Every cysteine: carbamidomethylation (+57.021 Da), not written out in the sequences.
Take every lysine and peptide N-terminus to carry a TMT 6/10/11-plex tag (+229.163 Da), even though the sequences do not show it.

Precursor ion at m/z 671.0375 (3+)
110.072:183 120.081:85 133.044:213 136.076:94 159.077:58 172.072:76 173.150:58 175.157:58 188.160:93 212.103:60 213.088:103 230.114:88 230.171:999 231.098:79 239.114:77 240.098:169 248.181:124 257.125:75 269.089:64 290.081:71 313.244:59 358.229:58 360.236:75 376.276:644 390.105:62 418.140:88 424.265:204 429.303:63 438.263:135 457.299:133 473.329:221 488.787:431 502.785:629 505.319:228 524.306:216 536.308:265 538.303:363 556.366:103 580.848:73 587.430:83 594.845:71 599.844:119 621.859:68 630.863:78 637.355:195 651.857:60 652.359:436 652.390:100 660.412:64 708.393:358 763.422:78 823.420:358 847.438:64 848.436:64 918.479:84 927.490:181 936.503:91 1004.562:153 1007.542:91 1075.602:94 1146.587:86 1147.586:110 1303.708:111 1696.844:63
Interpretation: KCQEAIN[+0.9840]ATCK
P(correct): 99%
Alternative assignments: none
Elemental formula: C76[13C]12H150N19[15N]3O26S2
Intensity explained: 53%
Bonds covered: 9 of 10
Species: Mus musculus
Observed mass: 2010.091 Da
Order not shown by the fragments: C2-Q3
Ion assignments:
133.044 imm C(cam)
230.171 tag ion
376.276 y(1)
418.140 int. CQE
438.263 b(3) 2+
502.785 b(4) 2+
536.308 y(2)
538.303 b(5) 2+
587.430 b(1)
594.845 b(6) 2+
637.355 y(3)
652.359 b(7) 2+
708.393 y(4)
823.420 y(5)
936.503 y(6)
1004.562 b(4)
1007.542 y(7)
1075.602 b(5)
1303.708 b(7)

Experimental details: organism=Mus musculus. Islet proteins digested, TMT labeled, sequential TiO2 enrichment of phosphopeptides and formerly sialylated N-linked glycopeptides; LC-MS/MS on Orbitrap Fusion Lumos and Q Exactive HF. Conditions of this sample: strain: C57BL/6J; material: pancreatic islets.